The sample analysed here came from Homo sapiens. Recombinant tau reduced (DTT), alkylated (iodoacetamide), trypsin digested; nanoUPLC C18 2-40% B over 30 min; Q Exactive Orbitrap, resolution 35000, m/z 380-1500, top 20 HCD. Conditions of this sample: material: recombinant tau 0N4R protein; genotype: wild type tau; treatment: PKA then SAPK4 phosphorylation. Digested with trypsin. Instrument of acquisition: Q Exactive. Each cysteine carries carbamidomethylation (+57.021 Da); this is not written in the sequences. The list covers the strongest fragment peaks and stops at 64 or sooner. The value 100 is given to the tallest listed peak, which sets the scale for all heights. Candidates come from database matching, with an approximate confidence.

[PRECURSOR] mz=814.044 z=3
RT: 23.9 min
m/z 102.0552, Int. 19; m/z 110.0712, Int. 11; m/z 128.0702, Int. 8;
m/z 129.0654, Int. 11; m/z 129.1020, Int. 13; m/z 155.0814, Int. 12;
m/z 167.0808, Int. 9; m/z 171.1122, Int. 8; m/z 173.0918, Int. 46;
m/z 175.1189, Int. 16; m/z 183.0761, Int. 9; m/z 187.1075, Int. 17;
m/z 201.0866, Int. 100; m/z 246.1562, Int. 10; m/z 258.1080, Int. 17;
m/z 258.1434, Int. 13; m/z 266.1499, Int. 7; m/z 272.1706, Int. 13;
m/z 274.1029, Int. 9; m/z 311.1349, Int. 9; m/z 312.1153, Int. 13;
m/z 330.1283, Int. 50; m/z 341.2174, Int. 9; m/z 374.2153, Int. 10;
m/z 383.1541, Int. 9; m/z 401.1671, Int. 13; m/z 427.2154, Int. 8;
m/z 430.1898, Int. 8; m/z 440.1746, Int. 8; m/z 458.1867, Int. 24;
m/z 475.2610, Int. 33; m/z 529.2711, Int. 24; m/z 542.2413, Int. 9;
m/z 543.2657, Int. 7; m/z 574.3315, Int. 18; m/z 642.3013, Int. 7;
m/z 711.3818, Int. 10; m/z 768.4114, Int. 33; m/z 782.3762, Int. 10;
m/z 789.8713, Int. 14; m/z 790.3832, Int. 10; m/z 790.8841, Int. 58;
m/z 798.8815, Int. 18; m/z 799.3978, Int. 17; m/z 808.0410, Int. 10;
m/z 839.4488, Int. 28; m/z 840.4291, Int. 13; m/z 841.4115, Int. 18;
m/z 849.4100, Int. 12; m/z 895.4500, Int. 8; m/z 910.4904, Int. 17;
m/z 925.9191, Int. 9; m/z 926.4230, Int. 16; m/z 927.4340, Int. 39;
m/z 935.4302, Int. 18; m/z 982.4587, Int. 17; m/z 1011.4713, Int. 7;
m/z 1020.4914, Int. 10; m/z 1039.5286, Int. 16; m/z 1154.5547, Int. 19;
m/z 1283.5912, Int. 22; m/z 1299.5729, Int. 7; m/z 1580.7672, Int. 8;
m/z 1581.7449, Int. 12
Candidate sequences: unidentified
Measured neutral mass: 2439.110 Da